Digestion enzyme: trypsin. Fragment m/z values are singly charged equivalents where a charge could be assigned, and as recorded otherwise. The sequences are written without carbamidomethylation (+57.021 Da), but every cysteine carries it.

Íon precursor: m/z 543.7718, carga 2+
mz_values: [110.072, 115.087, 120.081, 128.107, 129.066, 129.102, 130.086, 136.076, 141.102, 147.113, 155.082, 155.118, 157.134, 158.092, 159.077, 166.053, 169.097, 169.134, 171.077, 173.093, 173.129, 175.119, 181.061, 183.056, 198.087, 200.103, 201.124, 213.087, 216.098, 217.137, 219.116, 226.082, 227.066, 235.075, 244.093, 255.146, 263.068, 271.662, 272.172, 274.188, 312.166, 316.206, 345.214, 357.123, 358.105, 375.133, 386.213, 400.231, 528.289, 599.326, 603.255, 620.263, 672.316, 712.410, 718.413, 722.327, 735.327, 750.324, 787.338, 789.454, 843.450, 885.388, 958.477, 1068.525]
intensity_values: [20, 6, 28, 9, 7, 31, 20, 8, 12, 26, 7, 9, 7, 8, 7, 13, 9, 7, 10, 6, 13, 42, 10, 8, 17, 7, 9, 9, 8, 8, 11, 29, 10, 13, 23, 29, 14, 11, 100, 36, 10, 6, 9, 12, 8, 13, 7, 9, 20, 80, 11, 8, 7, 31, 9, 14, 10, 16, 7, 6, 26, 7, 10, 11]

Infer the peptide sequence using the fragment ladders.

The precursor appears at m/z 543.7718 with charge 2+; its neutral mass is 1085.529 Da.

y series | from C-terminus | start H2O + H+ (19.018):
y1 175.119: +156.101 = R
y2 272.172: +97.053 = P
y3 400.231: +128.059 = Q
y4 528.289: +128.058 = Q
y5 599.326: +71.037 = A
y6 712.410: +113.084 = L/I
y7 843.450: +131.040 = M
y8 958.477: +115.027 = D
Whole peptide (MH+) minus the last y ion: 128.06 = Q

b fragments, read from the N-terminus, starting with one proton (1.007):
b2 244.093: +243.086 = a gap (could be D + Q, or E + N, or G + W, in either order)
b3 375.133: +131.040 = M

Peptide match QDMIAQQPR; calc. mass 1085.529 Da. Caveat: nothing in these steps tells L from I.

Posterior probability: 99%
Matched peaks: 158.092 y1-17 | 175.119 y1 | 200.103 AQ internal | 216.098 a2 | 226.082 b2-18 | 227.066 b2-17 | 244.093 b2 | 255.146 y2-17 | 272.172 y2 | 357.123 b3-18 | 358.105 b3-17 | 375.133 b3 | 400.231 y3 | 528.289 y4 | 599.326 y5 | 712.410 y6 | 843.450 y7 | 958.477 y8